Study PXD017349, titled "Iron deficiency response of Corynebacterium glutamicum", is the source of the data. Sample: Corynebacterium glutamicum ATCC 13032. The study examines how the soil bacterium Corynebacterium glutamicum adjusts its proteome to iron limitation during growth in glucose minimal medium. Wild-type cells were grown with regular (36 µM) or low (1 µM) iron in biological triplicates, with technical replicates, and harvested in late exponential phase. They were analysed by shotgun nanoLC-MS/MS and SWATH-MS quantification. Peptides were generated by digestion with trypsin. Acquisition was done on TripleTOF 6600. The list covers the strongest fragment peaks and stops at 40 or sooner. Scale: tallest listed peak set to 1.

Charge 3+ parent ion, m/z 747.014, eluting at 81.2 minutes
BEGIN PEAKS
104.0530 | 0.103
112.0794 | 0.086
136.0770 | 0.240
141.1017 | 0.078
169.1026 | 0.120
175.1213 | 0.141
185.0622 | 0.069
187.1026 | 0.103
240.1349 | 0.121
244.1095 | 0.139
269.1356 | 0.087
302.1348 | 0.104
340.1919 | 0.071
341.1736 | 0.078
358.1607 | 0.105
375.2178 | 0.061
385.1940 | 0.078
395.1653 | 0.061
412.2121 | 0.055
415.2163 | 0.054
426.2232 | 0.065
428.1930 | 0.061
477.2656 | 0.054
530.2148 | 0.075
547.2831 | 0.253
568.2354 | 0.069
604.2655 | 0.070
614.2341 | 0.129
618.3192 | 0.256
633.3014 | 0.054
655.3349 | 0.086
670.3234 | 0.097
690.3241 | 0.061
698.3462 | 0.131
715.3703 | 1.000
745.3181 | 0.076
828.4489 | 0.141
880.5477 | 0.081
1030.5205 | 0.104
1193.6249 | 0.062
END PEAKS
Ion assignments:
715.3703,y7
618.3192,y6
547.2831,y5
136.0770,imm. Y
828.4489,y8
175.1213,y1
244.1095,internal-GW
698.3462,y7-NH3
240.1349,internal-PAA
1030.5205,y10
302.1348,internal-TAE
104.0530,imm. M
745.3181,b7
415.2163,internal-LTAE
Peptide call: DSGEGWLTAEYAMLPAATAER (90%)
Modified residues: none
Theoretical neutral mass: 2238.0263 Da
Source protein: Ribonuclease PH (rph, Q8NMR4)
Taxon: Corynebacterium glutamicum
Precursor neutral mass: 2238.020 Da
Order not shown by the fragments: D1-L7, T8-Y11, A12-M13, A17-E20